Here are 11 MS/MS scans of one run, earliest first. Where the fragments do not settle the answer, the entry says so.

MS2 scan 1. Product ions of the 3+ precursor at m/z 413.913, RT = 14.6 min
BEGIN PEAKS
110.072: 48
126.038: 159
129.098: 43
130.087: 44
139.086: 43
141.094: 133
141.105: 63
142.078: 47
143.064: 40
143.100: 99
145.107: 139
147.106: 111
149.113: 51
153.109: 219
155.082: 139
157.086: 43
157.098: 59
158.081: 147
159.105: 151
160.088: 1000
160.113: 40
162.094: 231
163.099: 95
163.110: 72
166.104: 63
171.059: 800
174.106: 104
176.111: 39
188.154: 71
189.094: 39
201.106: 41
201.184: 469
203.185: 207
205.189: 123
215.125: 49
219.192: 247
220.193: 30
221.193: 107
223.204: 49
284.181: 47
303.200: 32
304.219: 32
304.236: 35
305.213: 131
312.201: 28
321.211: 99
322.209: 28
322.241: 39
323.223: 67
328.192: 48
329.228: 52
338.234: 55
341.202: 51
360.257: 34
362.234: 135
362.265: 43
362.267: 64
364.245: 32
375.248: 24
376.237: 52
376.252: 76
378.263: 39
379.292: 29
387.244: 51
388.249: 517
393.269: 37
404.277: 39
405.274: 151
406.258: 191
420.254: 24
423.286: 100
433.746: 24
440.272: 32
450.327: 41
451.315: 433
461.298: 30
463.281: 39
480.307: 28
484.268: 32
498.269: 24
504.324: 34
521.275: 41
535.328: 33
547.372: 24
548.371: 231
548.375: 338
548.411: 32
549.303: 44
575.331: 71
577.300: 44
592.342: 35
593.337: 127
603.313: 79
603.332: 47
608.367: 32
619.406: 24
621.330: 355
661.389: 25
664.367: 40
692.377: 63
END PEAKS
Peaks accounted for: nothing assigned
Leading candidate: no confident match

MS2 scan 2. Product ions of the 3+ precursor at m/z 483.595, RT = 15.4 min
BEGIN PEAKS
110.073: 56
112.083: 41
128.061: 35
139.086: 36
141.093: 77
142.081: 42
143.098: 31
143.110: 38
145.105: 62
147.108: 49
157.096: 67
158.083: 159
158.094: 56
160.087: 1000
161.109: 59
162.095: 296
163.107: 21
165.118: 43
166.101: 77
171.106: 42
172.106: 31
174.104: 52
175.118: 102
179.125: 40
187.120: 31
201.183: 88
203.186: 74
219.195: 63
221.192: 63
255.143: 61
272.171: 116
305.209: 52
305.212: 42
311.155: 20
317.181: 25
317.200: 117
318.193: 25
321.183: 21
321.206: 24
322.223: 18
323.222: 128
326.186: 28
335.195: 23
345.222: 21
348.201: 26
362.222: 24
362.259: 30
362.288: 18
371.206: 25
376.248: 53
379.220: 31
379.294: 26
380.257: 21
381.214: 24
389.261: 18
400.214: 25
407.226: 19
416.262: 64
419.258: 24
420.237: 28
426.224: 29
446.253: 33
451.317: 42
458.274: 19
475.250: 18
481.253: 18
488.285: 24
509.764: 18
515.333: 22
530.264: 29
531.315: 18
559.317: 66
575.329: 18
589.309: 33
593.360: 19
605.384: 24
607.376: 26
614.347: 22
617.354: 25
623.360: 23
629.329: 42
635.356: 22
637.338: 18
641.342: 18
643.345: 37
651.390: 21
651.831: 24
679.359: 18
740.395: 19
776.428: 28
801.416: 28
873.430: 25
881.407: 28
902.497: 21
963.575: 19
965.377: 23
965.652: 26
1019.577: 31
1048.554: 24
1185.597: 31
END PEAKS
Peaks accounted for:
158.094 → y1-NH3
175.118 → y1
255.143 → y2-NH3
272.171 → y2
305.212 → tag ion
420.237 → b1
530.264 → y4
559.317 → b2-NH3
589.309 → b7^2
629.329 → y5
873.430 → y7
902.497 → b5-NH3
1048.554 → b6
Leading candidate: [+304.2054]-DRPFVEEPR
Estimated probability: 85%
Bonds covered: 7 of 8
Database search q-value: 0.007
From protein: Disks large homolog 5 (Dlg5, E9Q9R9)
Position in protein: 1341-1349
Order taken from the database: P3-F4

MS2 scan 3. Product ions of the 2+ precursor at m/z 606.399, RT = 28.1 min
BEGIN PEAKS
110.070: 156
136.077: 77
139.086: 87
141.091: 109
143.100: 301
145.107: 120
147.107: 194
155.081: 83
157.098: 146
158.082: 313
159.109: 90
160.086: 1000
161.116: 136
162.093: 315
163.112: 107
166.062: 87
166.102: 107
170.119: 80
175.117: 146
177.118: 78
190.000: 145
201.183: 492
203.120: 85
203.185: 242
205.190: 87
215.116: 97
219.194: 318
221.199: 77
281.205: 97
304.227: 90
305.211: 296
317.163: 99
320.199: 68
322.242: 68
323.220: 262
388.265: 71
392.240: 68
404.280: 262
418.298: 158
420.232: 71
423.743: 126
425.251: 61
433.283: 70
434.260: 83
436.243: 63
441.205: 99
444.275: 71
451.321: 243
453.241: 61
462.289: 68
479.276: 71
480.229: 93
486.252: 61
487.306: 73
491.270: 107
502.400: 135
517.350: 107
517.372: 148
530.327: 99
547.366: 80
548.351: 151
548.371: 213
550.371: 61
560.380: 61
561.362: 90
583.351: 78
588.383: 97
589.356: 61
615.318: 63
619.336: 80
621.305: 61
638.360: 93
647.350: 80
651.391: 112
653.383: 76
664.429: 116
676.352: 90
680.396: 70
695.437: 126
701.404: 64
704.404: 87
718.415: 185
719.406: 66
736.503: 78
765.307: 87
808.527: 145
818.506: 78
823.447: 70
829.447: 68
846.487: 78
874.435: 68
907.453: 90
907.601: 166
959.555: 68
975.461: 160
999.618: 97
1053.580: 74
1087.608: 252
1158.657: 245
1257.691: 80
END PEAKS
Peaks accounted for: nothing assigned
Leading candidate: none found

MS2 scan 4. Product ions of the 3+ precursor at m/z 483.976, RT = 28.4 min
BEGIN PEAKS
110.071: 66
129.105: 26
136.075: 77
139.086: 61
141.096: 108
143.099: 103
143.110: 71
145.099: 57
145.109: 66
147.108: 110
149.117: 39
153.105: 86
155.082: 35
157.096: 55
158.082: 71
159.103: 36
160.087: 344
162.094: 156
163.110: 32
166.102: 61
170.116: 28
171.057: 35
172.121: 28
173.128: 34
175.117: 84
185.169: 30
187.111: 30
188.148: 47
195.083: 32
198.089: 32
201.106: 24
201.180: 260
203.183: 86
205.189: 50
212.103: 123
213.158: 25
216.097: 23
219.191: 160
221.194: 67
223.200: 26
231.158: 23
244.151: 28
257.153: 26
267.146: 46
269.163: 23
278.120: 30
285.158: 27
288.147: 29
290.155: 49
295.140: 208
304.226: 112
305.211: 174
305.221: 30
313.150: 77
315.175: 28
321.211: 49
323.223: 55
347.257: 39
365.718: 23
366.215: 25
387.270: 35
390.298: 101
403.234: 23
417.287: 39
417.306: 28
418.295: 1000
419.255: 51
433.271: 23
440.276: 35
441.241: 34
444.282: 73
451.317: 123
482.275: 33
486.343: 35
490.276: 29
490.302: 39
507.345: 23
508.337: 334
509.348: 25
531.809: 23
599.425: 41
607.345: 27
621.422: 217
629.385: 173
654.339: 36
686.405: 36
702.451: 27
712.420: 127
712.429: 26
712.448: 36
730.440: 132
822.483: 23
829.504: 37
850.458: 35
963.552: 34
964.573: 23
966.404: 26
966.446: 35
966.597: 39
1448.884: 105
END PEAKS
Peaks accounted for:
295.140 → internal-PNT-H2O
305.211 → tag ion
313.150 → internal-PNT
390.298 → a1
418.295 → b1
451.317 → y1
508.337 → y2
621.422 → y3
629.385 → b3
712.429 → b4-H2O
730.440 → b4
829.504 → b5
Leading candidate: [+304.2054]-LPNTVLGK[+304.2054]
Estimated probability: 85%
Bonds covered: 6 of 7
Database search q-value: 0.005
From protein: EH domain-containing protein 1 (Ehd1, Q9WVK4)
Position in protein: 476-483
Order taken from the database: P2-N3

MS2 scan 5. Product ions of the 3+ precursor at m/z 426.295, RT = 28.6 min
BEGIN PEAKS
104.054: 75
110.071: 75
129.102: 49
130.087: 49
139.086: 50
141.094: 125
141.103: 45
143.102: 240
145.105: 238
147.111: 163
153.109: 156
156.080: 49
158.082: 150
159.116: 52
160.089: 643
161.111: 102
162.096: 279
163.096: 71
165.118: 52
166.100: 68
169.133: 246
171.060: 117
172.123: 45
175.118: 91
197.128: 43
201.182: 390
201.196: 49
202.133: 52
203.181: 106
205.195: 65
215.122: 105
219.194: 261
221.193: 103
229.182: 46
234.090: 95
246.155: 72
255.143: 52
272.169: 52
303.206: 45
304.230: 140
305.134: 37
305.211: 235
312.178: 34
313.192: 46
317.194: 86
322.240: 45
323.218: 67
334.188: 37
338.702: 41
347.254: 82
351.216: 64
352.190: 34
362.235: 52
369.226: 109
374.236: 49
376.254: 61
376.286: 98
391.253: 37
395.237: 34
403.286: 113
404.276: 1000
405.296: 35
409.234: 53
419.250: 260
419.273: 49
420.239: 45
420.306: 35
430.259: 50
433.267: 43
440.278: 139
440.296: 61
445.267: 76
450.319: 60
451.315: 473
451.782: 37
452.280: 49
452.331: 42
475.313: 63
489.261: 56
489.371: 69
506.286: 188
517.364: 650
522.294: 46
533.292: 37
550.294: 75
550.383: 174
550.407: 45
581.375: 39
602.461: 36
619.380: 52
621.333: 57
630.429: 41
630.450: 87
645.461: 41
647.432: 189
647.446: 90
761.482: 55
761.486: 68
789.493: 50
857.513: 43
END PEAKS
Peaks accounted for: nothing assigned
Leading candidate: no peptide assigned

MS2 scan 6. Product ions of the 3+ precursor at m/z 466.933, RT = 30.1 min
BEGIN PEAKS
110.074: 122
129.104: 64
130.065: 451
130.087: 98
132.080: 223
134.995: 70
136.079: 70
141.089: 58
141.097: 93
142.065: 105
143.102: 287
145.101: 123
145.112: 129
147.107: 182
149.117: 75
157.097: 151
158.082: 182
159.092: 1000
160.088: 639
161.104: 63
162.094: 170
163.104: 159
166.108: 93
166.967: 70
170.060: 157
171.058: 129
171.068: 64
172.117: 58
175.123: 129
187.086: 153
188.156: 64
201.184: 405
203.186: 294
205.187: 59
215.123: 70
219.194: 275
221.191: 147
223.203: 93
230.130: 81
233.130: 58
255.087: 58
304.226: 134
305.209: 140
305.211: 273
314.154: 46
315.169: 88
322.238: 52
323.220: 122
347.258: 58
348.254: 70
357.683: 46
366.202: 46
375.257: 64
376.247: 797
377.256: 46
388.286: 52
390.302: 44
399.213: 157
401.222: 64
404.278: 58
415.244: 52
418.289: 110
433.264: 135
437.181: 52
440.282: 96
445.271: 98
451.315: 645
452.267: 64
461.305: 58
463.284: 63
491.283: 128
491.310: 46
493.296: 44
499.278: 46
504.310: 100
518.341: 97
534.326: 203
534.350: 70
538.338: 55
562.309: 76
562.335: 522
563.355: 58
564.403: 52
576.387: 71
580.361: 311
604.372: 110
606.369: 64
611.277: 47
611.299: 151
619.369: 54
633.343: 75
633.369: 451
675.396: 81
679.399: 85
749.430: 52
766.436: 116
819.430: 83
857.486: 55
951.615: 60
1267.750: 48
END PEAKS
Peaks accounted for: nothing assigned
Leading candidate: unknown

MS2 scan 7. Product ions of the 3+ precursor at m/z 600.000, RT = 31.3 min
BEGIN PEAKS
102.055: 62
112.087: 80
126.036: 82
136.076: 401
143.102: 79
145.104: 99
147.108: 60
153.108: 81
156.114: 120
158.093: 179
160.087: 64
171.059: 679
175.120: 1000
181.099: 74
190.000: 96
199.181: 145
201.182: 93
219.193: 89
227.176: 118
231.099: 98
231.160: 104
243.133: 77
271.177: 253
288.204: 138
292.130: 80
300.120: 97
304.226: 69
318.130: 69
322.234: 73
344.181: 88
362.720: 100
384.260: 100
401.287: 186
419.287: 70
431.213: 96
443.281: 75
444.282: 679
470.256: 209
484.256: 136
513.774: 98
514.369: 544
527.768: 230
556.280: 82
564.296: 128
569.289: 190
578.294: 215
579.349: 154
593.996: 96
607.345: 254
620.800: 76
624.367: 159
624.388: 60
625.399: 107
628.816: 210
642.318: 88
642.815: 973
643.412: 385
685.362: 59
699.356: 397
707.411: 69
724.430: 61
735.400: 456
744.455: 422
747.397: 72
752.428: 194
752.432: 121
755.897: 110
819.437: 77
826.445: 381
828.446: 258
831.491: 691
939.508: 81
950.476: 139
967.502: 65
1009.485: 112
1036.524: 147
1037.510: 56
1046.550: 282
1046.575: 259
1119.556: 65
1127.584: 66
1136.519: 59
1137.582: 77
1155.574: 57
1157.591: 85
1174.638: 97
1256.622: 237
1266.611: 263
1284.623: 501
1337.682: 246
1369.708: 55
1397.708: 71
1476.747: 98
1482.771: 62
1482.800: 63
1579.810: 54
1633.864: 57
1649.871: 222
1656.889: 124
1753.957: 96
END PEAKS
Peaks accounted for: nothing assigned
Leading candidate: not identified

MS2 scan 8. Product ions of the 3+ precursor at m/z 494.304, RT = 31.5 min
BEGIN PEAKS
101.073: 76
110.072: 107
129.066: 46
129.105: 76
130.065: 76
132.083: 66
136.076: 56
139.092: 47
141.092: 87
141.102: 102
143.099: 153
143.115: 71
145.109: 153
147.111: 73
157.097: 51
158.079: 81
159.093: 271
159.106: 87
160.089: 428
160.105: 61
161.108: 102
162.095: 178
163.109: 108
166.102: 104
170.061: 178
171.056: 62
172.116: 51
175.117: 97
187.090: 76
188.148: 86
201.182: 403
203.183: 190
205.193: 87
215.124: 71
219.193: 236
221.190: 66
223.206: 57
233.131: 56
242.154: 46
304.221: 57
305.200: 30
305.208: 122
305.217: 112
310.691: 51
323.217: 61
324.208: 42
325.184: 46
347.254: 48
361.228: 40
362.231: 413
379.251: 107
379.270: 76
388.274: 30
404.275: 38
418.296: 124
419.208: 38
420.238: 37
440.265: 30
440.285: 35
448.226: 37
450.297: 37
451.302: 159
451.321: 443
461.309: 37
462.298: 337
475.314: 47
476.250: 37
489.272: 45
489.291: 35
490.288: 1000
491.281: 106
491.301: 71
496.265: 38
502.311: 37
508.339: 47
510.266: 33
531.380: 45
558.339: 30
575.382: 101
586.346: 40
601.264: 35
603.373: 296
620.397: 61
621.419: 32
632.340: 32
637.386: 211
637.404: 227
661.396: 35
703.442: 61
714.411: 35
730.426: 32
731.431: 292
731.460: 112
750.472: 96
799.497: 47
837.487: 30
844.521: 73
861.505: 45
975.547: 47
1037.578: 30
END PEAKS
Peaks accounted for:
159.093 → imm(W)
305.208 → tag ion
310.691 → y2-NH3^2
362.231 → b1
451.321 → y1
462.298 → a2
490.288 → b2
575.382 → a3
586.346 → b3-NH3
603.373 → b3
637.404 → y2
714.411 → b4-NH3
731.431 → b4
750.472 → y3
844.521 → b5
861.505 → y4-NH3
Leading candidate: [+304.2054]-GQLQLWK[+304.2054]
Estimated probability: 90%
Bonds covered: 6 of 6
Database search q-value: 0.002
From protein: Nesprin-2 (Syne2, Q6ZWQ0)
Position in protein: 5368-5374
Order taken from the database: none

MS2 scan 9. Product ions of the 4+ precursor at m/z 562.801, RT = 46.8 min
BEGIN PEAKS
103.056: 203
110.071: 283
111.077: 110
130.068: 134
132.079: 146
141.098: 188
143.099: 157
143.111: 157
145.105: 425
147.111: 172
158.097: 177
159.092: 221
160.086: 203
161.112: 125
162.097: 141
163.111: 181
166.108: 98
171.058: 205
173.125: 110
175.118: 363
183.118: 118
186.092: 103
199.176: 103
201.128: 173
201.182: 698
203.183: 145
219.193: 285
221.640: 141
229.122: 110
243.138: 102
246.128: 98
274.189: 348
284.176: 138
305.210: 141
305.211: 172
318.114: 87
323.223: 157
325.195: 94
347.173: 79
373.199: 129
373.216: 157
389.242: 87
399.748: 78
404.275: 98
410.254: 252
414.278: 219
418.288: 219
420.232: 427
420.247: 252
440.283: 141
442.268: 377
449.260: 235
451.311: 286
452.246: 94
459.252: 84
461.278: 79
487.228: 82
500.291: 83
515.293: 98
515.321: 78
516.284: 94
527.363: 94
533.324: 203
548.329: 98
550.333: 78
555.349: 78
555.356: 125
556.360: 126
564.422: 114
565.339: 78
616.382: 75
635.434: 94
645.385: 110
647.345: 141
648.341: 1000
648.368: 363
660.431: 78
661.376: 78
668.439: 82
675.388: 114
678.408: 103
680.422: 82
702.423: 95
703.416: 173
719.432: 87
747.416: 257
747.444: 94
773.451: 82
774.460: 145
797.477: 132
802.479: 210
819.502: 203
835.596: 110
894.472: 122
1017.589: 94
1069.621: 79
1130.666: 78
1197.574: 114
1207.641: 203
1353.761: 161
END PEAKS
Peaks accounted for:
159.092 → imm(W)
175.118 → y1
305.211 → tag ion
410.254 → y4^2
420.247 → b1
452.246 → y8^3
459.252 → y5-NH3^2
515.321 → b2-H2O
533.324 → b2
645.385 → internal-DPK[+304.2054]
648.341 → b3
747.416 → b4
802.479 → y4-NH3
819.502 → y4
894.472 → b5
1207.641 → y7
Leading candidate: [+304.2054]-DLDVFFSWDPK[+304.2054]DR
Estimated probability: 80%

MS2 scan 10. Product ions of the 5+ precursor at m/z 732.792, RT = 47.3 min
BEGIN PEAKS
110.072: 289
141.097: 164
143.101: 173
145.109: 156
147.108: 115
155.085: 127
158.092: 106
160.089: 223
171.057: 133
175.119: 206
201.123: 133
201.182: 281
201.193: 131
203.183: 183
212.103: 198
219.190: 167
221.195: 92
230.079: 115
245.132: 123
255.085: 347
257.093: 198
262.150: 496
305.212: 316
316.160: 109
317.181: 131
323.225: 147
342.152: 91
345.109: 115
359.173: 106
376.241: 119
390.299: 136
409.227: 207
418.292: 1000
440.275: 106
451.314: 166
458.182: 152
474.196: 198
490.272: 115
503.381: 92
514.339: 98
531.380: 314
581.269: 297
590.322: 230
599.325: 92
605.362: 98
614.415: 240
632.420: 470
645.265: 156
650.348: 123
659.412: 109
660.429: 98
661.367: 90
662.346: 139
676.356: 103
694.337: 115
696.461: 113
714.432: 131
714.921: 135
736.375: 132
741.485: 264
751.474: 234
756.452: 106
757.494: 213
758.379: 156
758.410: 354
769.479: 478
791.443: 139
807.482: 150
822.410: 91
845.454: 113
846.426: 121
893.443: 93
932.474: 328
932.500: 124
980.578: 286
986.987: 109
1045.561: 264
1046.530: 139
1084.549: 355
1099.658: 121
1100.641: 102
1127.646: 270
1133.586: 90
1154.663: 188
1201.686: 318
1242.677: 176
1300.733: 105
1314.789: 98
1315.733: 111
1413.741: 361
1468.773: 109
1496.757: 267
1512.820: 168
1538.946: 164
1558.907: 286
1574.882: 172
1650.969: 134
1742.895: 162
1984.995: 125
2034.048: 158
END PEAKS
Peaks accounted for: nothing assigned
Leading candidate: unassigned

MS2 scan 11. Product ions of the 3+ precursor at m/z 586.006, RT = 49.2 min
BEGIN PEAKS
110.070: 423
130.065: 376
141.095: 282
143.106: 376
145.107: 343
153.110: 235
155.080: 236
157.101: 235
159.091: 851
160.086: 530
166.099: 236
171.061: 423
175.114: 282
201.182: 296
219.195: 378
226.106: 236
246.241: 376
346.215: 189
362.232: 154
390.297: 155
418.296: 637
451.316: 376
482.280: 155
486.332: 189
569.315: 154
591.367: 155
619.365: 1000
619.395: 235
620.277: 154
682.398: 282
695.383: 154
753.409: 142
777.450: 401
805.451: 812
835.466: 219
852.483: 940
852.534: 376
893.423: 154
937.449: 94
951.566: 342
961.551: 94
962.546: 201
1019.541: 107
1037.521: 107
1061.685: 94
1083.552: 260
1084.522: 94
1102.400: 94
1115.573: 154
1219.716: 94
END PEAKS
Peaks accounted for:
110.070 → imm(H)
159.091 → imm(W)
390.297 → a1
418.296 → b1
482.280 → y4
569.315 → y5
591.367 → a3
619.365 → b3
682.398 → y6
777.450 → a4
805.451 → b4
835.466 → y8-NH3
951.566 → y9
961.551 → b6
Leading candidate: [+304.2054]-LSNWVGILSHGLR
Estimated probability: 85%
Bonds covered: 7 of 12
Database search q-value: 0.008
From protein: Poly [ADP-ribose] polymerase 2 (Parp2, O88554)
Position in protein: 408-420
Order taken from the database: S2-N3, V5-G6, H10-R13

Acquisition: The sample is from Mus musculus. Recorded for this sample: material: cultured fibroblast cells; time: 24 h treatment; medium: DMEM with 10% fetal bovine serum; mixed in run: normal NIH-3T3 and Ras-transformed NIH-3T3 cells treated with vehicle (DMSO), geldanamycin, PU-H71 or pochoxime A. The digesting enzyme was trypsin. What were the spectra measured on? TripleTOF 5600.